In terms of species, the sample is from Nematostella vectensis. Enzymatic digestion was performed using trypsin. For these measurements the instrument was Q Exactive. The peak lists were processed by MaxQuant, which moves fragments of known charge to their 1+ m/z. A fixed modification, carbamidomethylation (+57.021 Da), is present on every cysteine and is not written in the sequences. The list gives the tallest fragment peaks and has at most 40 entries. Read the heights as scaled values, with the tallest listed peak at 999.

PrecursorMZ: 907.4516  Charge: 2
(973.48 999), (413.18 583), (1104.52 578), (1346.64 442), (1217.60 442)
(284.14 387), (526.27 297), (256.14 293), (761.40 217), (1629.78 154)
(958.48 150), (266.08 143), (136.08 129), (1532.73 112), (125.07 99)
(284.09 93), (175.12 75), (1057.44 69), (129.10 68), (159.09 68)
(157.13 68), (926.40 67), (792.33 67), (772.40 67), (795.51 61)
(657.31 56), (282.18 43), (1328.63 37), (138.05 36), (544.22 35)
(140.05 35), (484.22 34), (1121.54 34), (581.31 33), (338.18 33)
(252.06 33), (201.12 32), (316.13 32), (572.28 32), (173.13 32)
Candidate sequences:
1) ALPWEIMPDLYFYR | confident, 99%
Molecular formula: C89H124N18O21S | Precursor mass error: -1.2 ppm | Backbone bonds with an ion: 9 of 13 | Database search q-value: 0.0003 | Source protein: Small ribosomal subunit protein uS2 (v1g198553, A7RKS5) | Location: 192-205 | Observed mass: 1812.889 Da | Order not shown by the fragments: A1-L2, P8-D9, L10-F12
Ions assigned:
y1 +R: 175.12
y2 +Y: 338.18
y5 +LYF: 761.40
y7 +PD: 973.48
y8 +M: 1104.52
y9 +I: 1217.60
y10 +E: 1346.64
y11 +W: 1532.73
y12 +P: 1629.78
b3 +ALP: 282.18
y10-H2O: 1328.63
a2: 157.13
internal PW-CO: 256.14
internal PW: 284.14
internal WE: 316.13
internal PWE: 413.18
internal LPWE: 526.27
internal PWEIM: 657.31
immonium Y: 136.08
immonium W: 159.09